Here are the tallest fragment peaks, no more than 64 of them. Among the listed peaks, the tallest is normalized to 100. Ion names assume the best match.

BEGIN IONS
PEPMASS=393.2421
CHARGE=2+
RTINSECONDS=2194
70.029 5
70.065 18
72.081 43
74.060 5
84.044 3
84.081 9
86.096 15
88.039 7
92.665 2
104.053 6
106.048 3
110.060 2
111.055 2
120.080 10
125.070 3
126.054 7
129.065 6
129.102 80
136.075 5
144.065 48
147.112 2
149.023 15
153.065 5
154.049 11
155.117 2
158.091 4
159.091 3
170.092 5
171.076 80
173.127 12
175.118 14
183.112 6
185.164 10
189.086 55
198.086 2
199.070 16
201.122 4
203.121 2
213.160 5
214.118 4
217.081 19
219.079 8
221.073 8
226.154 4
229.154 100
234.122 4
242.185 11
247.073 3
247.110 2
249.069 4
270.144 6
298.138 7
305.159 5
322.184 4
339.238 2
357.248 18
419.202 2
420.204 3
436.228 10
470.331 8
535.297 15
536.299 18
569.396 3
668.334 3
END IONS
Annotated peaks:
| m/z | ion |
|---|---|
| 70.065 | imm P |
| 72.081 | imm V |
| 74.060 | imm T |
| 84.081 | imm K-NH3 |
| 86.096 | imm L/I |
| 88.039 | a1 |
| 189.086 | a2 |
| 199.070 | b2-H2O |
| 217.081 | b2 |
| 229.154 | y2 |
| 298.138 | b3-H2O |
| 339.238 | y3-H2O |
| 357.248 | y3 |
| 470.331 | y4 |
| 569.396 | y5 |
Candidate sequences:
1. DTVIKPL [highly likely]
PTMs: none
Mass error: +0.2 ppm
Explained intensity: 41%
Bonds covered: 4 of 6
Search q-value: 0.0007
Source protein: Alpha-2-macroglobulin (A2M, P01023)
Species: Homo sapiens
Neutral mass: 784.470 Da
Peptide ends: one end was not made by the enzyme
Residues the ladder does not order: D1-T2, P6-L7

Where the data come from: The sample was sourced from Homo sapiens. Experimental condition: material: saliva. The proteins underwent trypsin digestion. Instrument = Q Exactive; fragmentation = HCD.